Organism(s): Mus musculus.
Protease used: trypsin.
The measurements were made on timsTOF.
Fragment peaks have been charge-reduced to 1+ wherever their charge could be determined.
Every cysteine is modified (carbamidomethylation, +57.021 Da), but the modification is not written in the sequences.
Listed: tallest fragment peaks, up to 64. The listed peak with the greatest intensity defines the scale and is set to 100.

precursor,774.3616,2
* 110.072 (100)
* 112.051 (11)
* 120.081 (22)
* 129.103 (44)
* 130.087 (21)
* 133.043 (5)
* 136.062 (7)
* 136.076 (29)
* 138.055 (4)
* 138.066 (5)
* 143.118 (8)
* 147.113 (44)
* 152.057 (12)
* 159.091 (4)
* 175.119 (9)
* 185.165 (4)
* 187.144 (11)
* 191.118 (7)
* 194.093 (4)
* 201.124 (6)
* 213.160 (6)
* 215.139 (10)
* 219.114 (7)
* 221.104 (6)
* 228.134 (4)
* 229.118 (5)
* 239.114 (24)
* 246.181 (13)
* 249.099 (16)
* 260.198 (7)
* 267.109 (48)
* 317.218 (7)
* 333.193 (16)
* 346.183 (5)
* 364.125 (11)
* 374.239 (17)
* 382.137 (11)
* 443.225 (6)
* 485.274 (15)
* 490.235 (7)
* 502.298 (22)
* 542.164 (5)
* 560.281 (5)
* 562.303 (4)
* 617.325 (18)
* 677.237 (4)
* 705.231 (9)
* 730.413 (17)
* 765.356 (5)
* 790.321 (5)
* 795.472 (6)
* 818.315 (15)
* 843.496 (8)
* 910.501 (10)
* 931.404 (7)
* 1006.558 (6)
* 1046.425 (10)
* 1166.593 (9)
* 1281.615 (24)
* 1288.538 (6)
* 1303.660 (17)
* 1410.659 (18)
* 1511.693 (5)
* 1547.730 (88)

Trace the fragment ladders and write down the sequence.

Precursor record: m/z 774.3616 | charge 2+ | neutral mass 1546.709 Da.

The y ladder begins at 19.018 (water plus a proton) and is read from the C-terminus:
y1 147.113: +128.095 = K
y2 260.198: +113.085 = L/I
y3 317.218: +57.020 = G
y4 374.239: +57.021 = G
y5 502.298: +128.059 = Q
y6 617.325: +115.027 = D
y7 730.413: +113.088 = L/I
y8 843.496: +113.083 = L/I
y9 1006.558: +163.062 = Y
y10 1166.593: +160.035 = C(+57.02)
y11 1281.615: +115.022 = D
y12 1410.659: +129.044 = E
Gap between the last y ion and the whole peptide (MH+): 137.06 = H

b ions in order from the N-terminus, measured from a proton (1.007):
b2 267.109: +266.102 = possibly E + H (order not shown)
b3 382.137: +115.028 = D
b4 542.164: +160.027 = C(+57.02)
b5 705.231: +163.067 = Y
b6 818.315: +113.084 = L/I
b7 931.404: +113.089 = L/I
b8 1046.425: +115.021 = D
b? 1288.538: +242.113 = possibly E + L/I, or N + Q (order not shown)
Last b ion to whole peptide (MH+, less water): 241.17 = possibly K + L/I (order not shown)

We match the spectrum to HEDCYILDQGGLK, calculated mass 1546.709 Da. Note that the steps do not separate L from I.

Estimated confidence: very strong
Peaks accounted for: imm H 110.07 | b2 267.11 | y1-H2O 129.10 | y1 147.11 | imm Y 136.08 | y11 1281.62 | a2 239.11 | y5 502.30 | y1-NH3 130.09 | y6 617.33 | y12 1410.66 | y4 374.24 | y7 730.41 | b2-H2O 249.10 | b6 818.32 | y5-NH3 485.27 | b3-H2O 364.13 | b3 382.14 | b8 1046.43 | y10 1166.59 | b5 705.23 | y8 843.50 | y3 317.22 | y2 260.20 | b7 931.40 | b11 1288.54 | internal LD-CO 201.12 | y9 1006.56 | b4 542.16 | precursor-H2O++ 765.36 | internal LD 229.12 | imm C(cam) 133.04 | a6 790.32 | internal GGL 228.13 | a5 677.24